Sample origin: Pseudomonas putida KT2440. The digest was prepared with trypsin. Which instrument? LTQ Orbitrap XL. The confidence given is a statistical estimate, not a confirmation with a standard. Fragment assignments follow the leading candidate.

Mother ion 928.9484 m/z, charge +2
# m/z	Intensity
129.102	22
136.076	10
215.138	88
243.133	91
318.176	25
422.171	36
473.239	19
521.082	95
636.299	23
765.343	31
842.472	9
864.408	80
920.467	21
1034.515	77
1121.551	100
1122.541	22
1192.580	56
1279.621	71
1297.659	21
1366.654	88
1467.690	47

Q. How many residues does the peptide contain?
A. Residues: 17.

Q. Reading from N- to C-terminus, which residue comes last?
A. K, that is, lysine.

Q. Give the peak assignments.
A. 422.171 [y3 +C[Carbamidomethyl]DK], 636.299 [y5 +TL], 765.343 [y6 +E], 864.408 [y7 +V], 1034.515 [y9 +GI], 1121.551 [y10 +S], 1192.580 [y11 +A], 1279.621 [y12 +S], 1366.654 [y13 +S], 1467.690 [y14 +T], 243.133 [b2 +EL], 129.102 [y1-H2O], 473.239 [b4-H2O], 215.138 [a2]

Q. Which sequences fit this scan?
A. ELFTSSASGIVETLC[Carbamidomethyl]DK
ID confidence: confident

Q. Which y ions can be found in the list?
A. y3, y5, y6, y7, y9, y10, y11, y12, y13 and y14.

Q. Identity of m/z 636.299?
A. Ion: y5. m/z: 636.299. Corresponds to the last 5 residues (TLCDK), charge 1+.

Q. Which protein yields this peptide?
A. Orotidine 5'-phosphate decarboxylase (pyrF, Q88LW2), residues 39 to 55.

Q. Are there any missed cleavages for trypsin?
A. No.